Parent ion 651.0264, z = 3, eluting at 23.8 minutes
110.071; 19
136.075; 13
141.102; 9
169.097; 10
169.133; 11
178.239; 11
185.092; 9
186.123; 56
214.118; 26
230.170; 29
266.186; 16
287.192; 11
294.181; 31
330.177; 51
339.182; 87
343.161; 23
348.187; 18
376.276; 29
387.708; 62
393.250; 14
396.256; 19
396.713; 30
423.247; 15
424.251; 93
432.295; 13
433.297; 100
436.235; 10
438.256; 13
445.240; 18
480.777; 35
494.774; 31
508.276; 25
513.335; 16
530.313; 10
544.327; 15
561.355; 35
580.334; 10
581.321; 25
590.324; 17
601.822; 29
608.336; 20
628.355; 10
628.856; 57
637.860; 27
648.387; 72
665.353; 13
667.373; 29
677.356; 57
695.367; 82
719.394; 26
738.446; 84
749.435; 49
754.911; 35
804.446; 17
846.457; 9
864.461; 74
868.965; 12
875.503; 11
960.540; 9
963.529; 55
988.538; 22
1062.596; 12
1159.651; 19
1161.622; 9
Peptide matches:
* [TMT6plex]-GHPSSPPVVDTSQGK[TMT6plex] | 0.99
PTMs: a TMT 6/10/11-plex tag on the N-terminus and a TMT 6/10/11-plex tag on K15 | Elemental formula: C79[13C]8H141N21[15N]2O27 | Cleavages seen: 13 of 14 | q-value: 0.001 | Termini: one end was not made by the enzyme
Labelled peaks:
110.071; 19 [imm. H]
136.075; 13 [?]
141.102; 9 [?]
169.097; 10 [?]
169.133; 11 [?]
178.239; 11 [?]
185.092; 9 [int(PS)]
186.123; 56 [?]
214.118; 26 [?]
230.170; 29 [intact tag]
266.186; 16 [?]
287.192; 11 [b1]
294.181; 31 [int(PPV)]
330.177; 51 [?]
339.182; 87 [b5-H2O²⁺]
343.161; 23 [?]
348.187; 18 [b5²⁺]
376.276; 29 [y1]
387.708; 62 [b6-H2O²⁺]
393.250; 14 [int(PPVV)]
396.256; 19 [a2]
396.713; 30 [b6²⁺]
423.247; 15 [?]
424.251; 93 [b2]
432.295; 13 [?]
433.297; 100 [y2]
436.235; 10 [b7-H2O²⁺]
438.256; 13 [?]
445.240; 18 [b7²⁺]
480.777; 35 [?]
494.774; 31 [b8²⁺]
508.276; 25 [int(PPVVD)]
513.335; 16 [?]
530.313; 10 [?]
544.327; 15 [y3-NH3]
561.355; 35 [y3]
580.334; 10 [y9²⁺]
581.321; 25 [?]
590.324; 17 [b4-H2O]
601.822; 29 [b10²⁺]
608.336; 20 [b4]
628.355; 10 [?]
628.856; 57 [y10²⁺]
637.860; 27 [?]
648.387; 72 [y4]
665.353; 13 [?]
667.373; 29 [a5]
677.356; 57 [b5-H2O]
695.367; 82 [b5]
719.394; 26 [?]
738.446; 84 [?]
749.435; 49 [y5]
754.911; 35 [?]
804.446; 17 [?]
846.457; 9 [y6-H2O]
864.461; 74 [y6]
868.965; 12 [?]
875.503; 11 [?]
960.540; 9 [a8]
963.529; 55 [y7]
988.538; 22 [b8]
1062.596; 12 [y8]
1159.651; 19 [y9]
1161.622; 9 [?]

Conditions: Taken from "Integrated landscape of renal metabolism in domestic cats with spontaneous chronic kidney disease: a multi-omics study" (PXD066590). The sample was sourced from Felis catus. Recorded for this sample: material: kidney medulla. Digestion: trypsin. Which instrument? Orbitrap Fusion Lumos.